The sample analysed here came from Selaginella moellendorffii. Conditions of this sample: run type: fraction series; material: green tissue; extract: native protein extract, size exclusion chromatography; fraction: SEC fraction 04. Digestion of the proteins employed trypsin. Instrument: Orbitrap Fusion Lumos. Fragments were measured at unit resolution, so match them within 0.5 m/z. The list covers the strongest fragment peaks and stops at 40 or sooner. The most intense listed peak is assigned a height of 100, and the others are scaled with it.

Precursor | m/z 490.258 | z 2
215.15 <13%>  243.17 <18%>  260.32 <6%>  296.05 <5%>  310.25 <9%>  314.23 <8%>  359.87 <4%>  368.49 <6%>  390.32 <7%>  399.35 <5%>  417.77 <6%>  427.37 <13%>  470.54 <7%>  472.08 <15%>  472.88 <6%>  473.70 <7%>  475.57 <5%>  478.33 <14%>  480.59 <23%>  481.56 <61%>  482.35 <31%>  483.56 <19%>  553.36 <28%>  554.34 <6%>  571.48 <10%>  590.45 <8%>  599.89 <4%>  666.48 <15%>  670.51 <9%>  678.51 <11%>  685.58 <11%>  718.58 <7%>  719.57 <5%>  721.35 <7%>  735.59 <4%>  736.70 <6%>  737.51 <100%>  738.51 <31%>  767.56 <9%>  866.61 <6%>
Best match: LEAIAGDYK (almost certain, 99%)
Intensity explained: 62%; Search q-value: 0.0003; Residues the ladder does not order: G6-D7, Y8-K9
What each peak is: 215.15 a2, 243.17 b2, 310.25 y2, 314.23 b3, 399.35 a4, 427.37 b4, 481.56 parent-H2O++, 482.35 y4, 553.36 y5, 554.34 y5 isotope, 666.48 y6, 670.51 b7, 737.51 y7, 738.51 y7 isotope, 866.61 y8